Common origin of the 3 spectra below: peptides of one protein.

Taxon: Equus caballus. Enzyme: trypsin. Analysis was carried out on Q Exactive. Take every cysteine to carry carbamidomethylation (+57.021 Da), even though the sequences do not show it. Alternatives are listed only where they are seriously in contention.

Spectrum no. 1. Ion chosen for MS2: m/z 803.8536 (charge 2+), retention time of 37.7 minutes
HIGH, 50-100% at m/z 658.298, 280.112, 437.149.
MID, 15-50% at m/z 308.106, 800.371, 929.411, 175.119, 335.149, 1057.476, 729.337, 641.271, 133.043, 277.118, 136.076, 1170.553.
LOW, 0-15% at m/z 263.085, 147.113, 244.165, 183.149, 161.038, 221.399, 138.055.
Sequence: CFELQEAAPPECR - 0.99
Fragment annotation: 658.298 [y5] | 280.112 [a2] | 437.149 [b3] | 308.106 [b2] | 800.371 [y7] | 929.411 [y8] | 175.119 [y1] | 335.149 [y2] | 1057.476 [y9] | 729.337 [y6] | 641.271 [y5-NH3] | 133.043 [a1] | 277.118 [int(FE)] | 1170.553 [y10]

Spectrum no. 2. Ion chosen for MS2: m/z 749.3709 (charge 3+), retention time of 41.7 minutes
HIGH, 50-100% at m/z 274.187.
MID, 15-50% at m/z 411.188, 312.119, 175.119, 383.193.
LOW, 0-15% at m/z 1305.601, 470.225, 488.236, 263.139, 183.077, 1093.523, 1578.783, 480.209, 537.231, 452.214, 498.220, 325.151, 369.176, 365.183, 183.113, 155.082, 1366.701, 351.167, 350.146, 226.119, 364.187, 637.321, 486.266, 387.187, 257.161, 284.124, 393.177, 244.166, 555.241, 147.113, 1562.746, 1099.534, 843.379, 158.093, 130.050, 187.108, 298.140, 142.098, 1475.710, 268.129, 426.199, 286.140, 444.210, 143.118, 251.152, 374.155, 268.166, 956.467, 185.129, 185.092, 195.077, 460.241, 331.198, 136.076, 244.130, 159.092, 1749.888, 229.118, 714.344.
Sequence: [-17.0265]-QAEVSGIPDHLTNCVRPDVR - 0.99
Fragment annotation: 274.187 [y2] | 411.188 [b4] | 312.119 [b3] | 175.119 [y1] | 383.193 [a4] | 470.225 [a5] | 183.077 [b2] | 1578.783 [y13] | 480.209 [b5-H2O] | 537.231 [b6-H2O] | 498.220 [b5] | 155.082 [a2] | 1366.701 [y11] | 350.146 [int(PDH)] | 226.119 [int(VSG-H2O)] | 486.266 [y4] | 387.187 [int(AEVS)] | 257.161 [y2-NH3] | 284.124 [a3] | 393.177 [b4-H2O] | 555.241 [b6] | 1099.534 [y9-NH3] | 158.093 [y1-NH3] | 187.108 [int(VS)] | 251.152 [int(HL)] | 268.166 [int(GIP)] | 244.130 [int(VSG)] | 229.118 [int(EV)]

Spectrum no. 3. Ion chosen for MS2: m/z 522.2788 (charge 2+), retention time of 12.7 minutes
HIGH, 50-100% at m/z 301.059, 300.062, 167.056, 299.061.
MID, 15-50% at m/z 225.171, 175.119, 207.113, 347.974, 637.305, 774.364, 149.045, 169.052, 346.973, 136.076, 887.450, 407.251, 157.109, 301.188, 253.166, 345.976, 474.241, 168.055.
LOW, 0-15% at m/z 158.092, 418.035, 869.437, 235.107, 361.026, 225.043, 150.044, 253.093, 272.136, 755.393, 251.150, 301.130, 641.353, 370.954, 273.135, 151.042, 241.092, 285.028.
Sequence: RLHYANNR - 0.99
Fragment annotation: 175.119 [y1] | 637.305 [y5] | 774.364 [y6] | 136.076 [imm(Y)] | 887.450 [y7] | 407.251 [b3] | 157.109 [y1-H2O] | 253.166 [b2-NH3] | 474.241 [y4] | 158.092 [y1-NH3] | 869.437 [b7] | 272.136 [y2-NH3] | 755.393 [b6] | 641.353 [b5]

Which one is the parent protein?
Autotaxin (ENPP2, A0A3Q2HYR4).

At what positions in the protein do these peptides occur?
CFELQEAAPPECR (134-146), RLHYANNR (555-562), QAEVSGIPDHLTNCVRPDVR (787-806).

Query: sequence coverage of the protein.
The sequence coverage is 41 of 1011 residues, equal to 4%.